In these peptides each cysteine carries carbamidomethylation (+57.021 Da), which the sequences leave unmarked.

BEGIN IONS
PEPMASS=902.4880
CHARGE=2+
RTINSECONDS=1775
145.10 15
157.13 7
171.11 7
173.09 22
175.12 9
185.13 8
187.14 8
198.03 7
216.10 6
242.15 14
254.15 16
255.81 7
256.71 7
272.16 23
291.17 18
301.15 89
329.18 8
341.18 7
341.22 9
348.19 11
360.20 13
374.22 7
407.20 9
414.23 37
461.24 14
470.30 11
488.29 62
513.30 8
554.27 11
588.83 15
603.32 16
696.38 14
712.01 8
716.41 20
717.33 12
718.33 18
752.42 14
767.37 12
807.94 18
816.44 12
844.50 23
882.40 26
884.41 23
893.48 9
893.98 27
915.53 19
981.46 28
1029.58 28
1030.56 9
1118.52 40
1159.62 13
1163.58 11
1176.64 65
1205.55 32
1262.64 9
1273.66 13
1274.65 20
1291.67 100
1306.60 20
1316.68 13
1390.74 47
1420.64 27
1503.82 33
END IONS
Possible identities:
  TAQLVDFNAKLDGQRK - 99%
Mods: none; Elemental formula: C78H130N24O25; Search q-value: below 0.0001; Residues the ladder does not order: T1-A2, G13-K16
Annotation: 145.10 is a2; 173.09 is b2; 242.15 is int QL; 301.15 is b3; 341.22 is int QLV; 414.23 is b4; 488.29 is y4; 513.30 is b5; 588.83 is y10^2+; 603.32 is y5; 716.41 is y6; 752.42 is y13^2+; 807.94 is y14-NH3^2+; 816.44 is y14^2+; 844.50 is y7; 893.48 is parent-H2O^2+; 893.98 is parent-NH3^2+; 915.53 is y8; 1029.58 is y9; 1159.62 is y10-NH3; 1176.64 is y10; 1273.66 is y11-H2O; 1274.65 is y11-NH3; 1291.67 is y11; 1316.68 is b12; 1390.74 is y12; 1503.82 is y13
Looks chimeric with: GITINTSHVEYETANR (2+), giving 171.11 is b2; 175.12 is y1; 272.16 is b3; 360.20 is y3; 461.24 is y4; 882.40 is y7; 981.46 is y8; 1118.52 is y9; 1205.55 is y10; 1306.60 is y11; 1420.64 is y12

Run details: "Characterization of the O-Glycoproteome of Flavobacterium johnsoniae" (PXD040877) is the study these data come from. The analysed material came from Flavobacterium johnsoniae UW101. Experimental condition: strain: UW101; extract: SDS-PAGE gel bands, trypsin digest. The digestion used trypsin. Note that the instrument was Orbitrap Fusion Lumos.